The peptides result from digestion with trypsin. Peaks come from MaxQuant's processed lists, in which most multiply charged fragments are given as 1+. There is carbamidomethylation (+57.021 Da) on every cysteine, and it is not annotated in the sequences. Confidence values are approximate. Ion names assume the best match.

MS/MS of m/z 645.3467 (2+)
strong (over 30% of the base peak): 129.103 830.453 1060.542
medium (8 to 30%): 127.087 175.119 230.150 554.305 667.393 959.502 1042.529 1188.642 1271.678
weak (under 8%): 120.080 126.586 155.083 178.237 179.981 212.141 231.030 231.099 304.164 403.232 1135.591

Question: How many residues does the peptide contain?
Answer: 10 residues long.

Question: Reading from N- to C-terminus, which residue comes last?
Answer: Arginine, written R.

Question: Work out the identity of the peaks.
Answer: y1 +R = 175.119, y2 +E = 304.164, y4 +HL = 554.305, y5 +L = 667.393, y6 +Y = 830.453, y7 +E = 959.502, y8 +T = 1060.542, y9 +K = 1188.642, b2 +TK = 230.150, y8-H2O = 1042.529, b2-H2O = 212.141, int(TE) = 231.099

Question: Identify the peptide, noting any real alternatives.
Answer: TKTEYLHLER
Match probability: 0.99

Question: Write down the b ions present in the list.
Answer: b2.

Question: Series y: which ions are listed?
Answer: y1, y2, y4, y5, y6, y7, y8 and y9.

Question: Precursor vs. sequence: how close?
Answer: Calculated m/z: 645.3461; error: +1.0 ppm.

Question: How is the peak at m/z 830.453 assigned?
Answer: m/z 830.453 represents y6, namely the last 6 residues (YLHLER), charge 1+.